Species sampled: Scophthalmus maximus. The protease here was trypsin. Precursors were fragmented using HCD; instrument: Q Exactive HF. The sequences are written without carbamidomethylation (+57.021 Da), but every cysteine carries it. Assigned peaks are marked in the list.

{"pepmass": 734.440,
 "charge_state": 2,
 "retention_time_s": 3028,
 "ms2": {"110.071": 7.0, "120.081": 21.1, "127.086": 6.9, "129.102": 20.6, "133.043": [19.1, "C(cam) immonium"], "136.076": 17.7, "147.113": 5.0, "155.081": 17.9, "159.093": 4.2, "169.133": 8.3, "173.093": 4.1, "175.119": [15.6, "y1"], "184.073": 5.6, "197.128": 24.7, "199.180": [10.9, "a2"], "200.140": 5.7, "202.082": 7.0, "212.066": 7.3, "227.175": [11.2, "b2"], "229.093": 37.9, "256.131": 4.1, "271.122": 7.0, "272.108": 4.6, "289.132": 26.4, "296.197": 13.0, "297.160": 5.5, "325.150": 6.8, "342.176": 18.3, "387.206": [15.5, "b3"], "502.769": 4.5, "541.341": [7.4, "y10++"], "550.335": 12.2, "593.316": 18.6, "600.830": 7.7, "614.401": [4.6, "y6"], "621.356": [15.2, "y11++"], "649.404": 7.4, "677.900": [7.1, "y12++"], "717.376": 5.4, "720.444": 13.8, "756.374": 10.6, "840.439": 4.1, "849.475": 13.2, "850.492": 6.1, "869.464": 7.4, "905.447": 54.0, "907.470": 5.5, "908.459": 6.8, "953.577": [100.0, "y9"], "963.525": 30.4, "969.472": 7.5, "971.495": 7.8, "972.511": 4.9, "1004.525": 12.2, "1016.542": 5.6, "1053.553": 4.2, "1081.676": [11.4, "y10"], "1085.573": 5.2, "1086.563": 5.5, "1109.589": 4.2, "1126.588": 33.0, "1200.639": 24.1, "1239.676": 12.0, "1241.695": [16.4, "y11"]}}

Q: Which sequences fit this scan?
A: {"ILCKPLEILVGGR": "99%"}
Probably co-isolated: NNLYNEAVYLVR [z=2] - b2 229.09, b3 342.18, y4 550.34, y5 649.40, y6 720.44, y8 963.53, y9 1126.59, y10 1239.68